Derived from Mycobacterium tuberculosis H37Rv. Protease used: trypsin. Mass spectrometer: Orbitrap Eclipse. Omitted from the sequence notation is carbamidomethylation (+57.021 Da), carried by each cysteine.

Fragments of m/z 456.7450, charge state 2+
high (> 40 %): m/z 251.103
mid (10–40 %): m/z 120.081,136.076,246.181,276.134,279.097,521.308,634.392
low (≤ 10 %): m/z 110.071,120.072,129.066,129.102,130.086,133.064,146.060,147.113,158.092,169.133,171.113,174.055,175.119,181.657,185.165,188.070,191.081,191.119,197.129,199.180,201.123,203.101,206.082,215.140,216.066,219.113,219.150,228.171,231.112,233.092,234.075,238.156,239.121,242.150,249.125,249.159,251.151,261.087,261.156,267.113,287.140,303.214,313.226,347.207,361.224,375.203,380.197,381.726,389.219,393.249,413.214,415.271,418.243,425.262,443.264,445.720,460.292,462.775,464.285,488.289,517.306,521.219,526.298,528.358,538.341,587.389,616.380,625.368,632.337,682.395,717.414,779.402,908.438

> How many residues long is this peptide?
The peptide is 8 residues long.

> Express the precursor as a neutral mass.
The neutral mass is 911.475 Da, from (m/z − 1.00728) × 2.

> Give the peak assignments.
251.103 is a2; 521.308 is y5; 634.392 is y6; 136.076 is imm. Y; 120.081 is imm. F; 276.134 is int GAF; 246.181 is y2; 279.097 is b2; 147.113 is y1; 375.203 is int GAFV; 393.249 is y3; 242.150 is int LGA; 129.102 is y1-18; 389.219 is int LGAF; 130.086 is y1-17; 464.285 is y4; 261.087 is b2-18; 171.113 is int LG; 228.171 is y2-18; 219.113 is int AF; 261.156 is y5^2+; 191.119 is int AF-28; 129.066 is int GA

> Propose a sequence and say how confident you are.
DYLGAFVK - confident

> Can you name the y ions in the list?
y1, y2, y3, y4, y5 and y6.

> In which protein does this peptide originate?
Possible PhiRv2 prophage protein (Rv2650c, P71947), residues 149 to 156 (other genes whose proteins hold it: 1).